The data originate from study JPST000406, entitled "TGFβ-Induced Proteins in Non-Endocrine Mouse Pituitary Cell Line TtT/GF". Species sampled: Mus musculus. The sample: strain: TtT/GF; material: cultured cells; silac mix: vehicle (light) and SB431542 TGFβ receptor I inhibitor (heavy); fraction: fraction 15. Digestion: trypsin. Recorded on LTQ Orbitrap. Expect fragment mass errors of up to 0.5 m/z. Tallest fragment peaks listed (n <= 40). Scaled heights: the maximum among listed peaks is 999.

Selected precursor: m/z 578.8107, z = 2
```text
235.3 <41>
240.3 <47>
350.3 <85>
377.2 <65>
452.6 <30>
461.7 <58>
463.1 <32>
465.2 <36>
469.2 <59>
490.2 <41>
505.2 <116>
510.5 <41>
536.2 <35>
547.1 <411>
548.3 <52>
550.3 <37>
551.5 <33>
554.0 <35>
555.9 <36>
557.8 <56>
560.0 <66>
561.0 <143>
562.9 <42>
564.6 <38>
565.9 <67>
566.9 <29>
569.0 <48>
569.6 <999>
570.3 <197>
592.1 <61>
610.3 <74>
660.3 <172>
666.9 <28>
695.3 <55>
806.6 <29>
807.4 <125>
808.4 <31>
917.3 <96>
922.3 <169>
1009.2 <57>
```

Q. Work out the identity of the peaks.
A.
377.2	y3 +HSK[Label:13C(6)]
490.2	y4 +L
547.1	y5 +G
660.3	y6 +L
807.4	y7 +F
922.3	y8 +D
461.7	y8^2
505.2	y9^2 +S
350.3	b3 +FSD
610.3	b5 +FL
917.3	b8 +GLH
592.1	b5-H2O
469.2	a4
569.6	parent-H2O^2
808.4	y7 iso1

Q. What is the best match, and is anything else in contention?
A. FSDFLGLHSK[Label:13C(6)] (very high, 99%)